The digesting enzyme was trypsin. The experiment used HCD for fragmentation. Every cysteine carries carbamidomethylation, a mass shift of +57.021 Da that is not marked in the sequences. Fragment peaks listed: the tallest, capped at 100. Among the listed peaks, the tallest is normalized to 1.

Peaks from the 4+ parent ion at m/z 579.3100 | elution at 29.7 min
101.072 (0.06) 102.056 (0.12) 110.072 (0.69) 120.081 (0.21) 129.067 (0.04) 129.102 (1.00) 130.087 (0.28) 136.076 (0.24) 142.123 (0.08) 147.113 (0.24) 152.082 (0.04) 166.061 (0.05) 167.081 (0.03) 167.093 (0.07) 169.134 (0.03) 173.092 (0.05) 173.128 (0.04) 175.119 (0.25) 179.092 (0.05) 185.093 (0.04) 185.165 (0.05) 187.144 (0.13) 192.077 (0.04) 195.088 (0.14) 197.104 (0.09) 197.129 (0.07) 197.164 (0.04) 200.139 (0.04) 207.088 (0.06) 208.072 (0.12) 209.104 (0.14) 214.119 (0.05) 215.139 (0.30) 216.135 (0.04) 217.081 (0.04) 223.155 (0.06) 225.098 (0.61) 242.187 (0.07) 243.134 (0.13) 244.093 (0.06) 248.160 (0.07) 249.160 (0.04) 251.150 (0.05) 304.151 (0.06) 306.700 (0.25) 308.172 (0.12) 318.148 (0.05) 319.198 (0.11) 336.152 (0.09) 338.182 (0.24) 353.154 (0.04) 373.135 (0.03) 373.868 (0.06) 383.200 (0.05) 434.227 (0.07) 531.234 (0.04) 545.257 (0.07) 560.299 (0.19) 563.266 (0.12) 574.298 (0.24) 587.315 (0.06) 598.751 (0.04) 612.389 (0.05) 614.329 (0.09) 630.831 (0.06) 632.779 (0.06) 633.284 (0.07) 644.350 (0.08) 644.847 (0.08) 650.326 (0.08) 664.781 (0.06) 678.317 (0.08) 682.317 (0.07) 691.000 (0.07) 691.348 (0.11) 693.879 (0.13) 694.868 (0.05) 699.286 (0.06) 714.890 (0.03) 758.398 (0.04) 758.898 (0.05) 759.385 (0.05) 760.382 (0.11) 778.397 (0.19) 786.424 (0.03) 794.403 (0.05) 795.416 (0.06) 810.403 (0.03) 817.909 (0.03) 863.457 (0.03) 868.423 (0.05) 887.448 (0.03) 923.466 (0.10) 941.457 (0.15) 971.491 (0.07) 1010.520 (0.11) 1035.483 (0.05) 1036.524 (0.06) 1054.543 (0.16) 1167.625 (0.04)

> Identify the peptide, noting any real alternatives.
SHLKITDSAGHILYSKEDATK [90%]

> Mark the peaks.
y1+ = 147.113, y2+ = 248.160, y3+ = 319.198, y4+ = 434.227, y5+ = 563.266, y7+ = 778.397, y8+ = 941.457, y9+ = 1054.543, y10+ = 1167.625, y15++ = 817.909, y16++ = 868.423, b2+ = 225.098, b3+ = 338.182, b10+ = 1010.520, b11++ = 574.298, b11+++ = 383.200, b12++ = 630.831, y1-H2O+ = 129.102, y1-NH3+ = 130.087, y4-NH3++ = 209.104, y5-H2O+ = 545.257, y9-H2O+ = 1036.524, b2-H2O+ = 207.088, a2+ = 197.104, int. AG-CO = 101.072, int. AG = 129.067, int. GH-CO = 167.093, int. AT = 173.092, int. IT-CO = 187.144, int. GH = 195.088, int. IT-H2O = 197.129, int. IT = 215.139, int. SK = 216.135, int. TD = 217.081, int. HL-CO = 223.155, int. LK = 242.187, int. HL = 251.150, int. GHI = 308.172, int. SAGH = 353.154, imm E = 102.056, imm H = 110.072, imm Y = 136.076

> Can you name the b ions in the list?
b2, b3, b10, b11 and b12.

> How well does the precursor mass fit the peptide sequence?
Compared with the calculated m/z (579.3064), the error amounts to +6.2 ppm.

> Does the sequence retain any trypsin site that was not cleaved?
The chain stayed uncut after K4 and K16, which makes 2.